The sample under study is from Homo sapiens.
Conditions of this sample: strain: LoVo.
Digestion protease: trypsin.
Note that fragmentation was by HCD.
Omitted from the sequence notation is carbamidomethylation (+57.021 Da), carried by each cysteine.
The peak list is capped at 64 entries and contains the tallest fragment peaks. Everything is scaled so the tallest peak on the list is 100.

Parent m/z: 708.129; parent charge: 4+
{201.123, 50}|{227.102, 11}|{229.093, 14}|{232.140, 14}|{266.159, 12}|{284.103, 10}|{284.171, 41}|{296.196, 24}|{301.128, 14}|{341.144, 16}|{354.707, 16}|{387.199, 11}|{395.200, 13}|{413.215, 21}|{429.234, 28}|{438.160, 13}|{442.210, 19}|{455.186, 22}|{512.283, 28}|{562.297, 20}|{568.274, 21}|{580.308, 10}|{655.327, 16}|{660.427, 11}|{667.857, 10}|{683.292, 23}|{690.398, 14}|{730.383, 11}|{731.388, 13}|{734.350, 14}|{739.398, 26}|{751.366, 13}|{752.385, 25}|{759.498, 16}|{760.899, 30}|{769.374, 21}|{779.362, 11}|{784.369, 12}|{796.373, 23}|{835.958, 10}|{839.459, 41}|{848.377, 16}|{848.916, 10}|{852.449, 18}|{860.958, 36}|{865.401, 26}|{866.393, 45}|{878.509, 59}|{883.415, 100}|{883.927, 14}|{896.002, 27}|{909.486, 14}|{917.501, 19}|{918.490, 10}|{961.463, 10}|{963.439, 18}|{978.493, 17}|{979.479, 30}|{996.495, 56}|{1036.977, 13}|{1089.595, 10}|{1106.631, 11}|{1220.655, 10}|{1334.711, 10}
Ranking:
  VTIDPENNLISIWNNGK[+43.0058]GIPVVEHK [0.99]
Chemical formula: C126H201N35O39
Bonds covered: 15 of 24
Measured neutral mass: 2828.487 Da
Order not fixed by the main ion series: V1-T2, I3-D4, P5-E6, S11-I12, G16-K17, G18-I19, P20-V21, H24-K25
Explained peaks: {"b2+": 201.123, "int PE": 227.102, "int NN": 229.093, "y2-H2O+": 266.159, "y2+": 284.171, "b3-H2O+": 296.196, "int WN": 301.128, "int PEN": 341.144, "y6++": 354.707, "int SIW": 387.199, "y3-H2O+": 395.200, "y3+": 413.215, "b4+": 429.234, "int PENN": 455.186, "y4+": 512.283, "int PVVEH": 562.297, "int PENNL": 568.274, "b6+": 655.327, "y12++": 667.857, "y6-H2O+": 690.398, "b7-H2O+": 751.366, "y13-NH3++": 752.385, "y13++": 760.899, "b7+": 769.374, "y15-NH3++": 852.449, "y15++": 860.958, "b8-H2O+": 865.401, "b8-NH3+": 866.393, "y8+": 878.509, "b8+": 883.415, "y16++": 917.501, "b9-H2O+": 978.493, "b9-NH3+": 979.479, "b9+": 996.495, "y10-NH3+": 1089.595, "y10+": 1106.631, "y12+": 1334.711}